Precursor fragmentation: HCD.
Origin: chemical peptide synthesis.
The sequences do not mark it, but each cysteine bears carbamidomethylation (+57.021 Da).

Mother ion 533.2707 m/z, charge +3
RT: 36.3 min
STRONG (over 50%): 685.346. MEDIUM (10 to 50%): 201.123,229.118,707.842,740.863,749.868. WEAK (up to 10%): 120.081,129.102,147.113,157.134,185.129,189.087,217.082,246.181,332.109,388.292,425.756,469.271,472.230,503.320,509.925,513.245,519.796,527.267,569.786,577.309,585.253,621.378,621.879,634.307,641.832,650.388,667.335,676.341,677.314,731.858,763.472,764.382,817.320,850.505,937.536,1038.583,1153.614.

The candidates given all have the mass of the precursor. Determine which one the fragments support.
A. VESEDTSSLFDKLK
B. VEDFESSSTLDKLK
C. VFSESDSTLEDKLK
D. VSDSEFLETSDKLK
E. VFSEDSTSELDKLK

A; VESEDTSSLFDKLK.

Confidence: 0.99
Peak identities:
685.346,y12++
749.868,y13++
201.123,a2
229.118,b2
740.863,y13-H2O++
527.267,p-H2O+++
650.388,y5
577.309,y10++
641.832,y11++
676.341,y12-H2O++
519.796,y9++
147.113,y1
850.505,y7
217.082,int(ES)
120.081,immonium F
937.536,y8
763.472,y6
503.320,y4
388.292,y3
129.102,y1-H2O
1153.614,y10
332.109,int(SED)
425.756,y7++
817.320,b8-H2O
189.087,int(TS)
1038.583,y9
469.271,y8++